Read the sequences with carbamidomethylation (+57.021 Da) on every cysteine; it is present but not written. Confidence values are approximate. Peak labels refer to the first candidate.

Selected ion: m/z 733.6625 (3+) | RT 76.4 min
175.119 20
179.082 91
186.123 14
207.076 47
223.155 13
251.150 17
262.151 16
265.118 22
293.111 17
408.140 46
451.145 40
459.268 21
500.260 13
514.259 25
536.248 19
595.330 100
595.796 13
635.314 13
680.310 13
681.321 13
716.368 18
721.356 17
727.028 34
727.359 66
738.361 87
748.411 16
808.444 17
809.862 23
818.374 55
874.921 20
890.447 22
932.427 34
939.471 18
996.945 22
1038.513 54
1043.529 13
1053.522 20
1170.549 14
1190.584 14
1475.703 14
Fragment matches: 175.119 [y1], 179.082 [a1], 207.076 [b1], 262.151 [y2], 451.145 [b3], 595.330 [y5], 595.796 [y10++], 681.321 [y12-NH3++], 738.361 [y13++], 808.444 [y7], 809.862 [y14-NH3++], 818.374 [y14++], 874.921 [y15++], 932.427 [y16++], 939.471 [y8], 996.945 [y17++], 1053.522 [y9], 1190.584 [y10], 1475.703 [y13]
Plausible peptides:
- (carb)-YEDICPSTHNMNVPHVSR (85%)
Formula: C91H139N29O31S2; Precursor error: +1.1 ppm; Intensity explained: 58%; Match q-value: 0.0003; Protein match: Eukaryotic translation initiation factor 5A (NEMVEDRAFT_v1g176002, A7T0N1); Neutral mass: 2197.966 Da; Order taken from the database: P6-T8, N12-V13, P14-V16

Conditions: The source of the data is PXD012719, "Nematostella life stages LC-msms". The biological material was derived from Nematostella vectensis. Cleaved with trypsin. Recorded with HCD fragmentation (instrument: Q Exactive).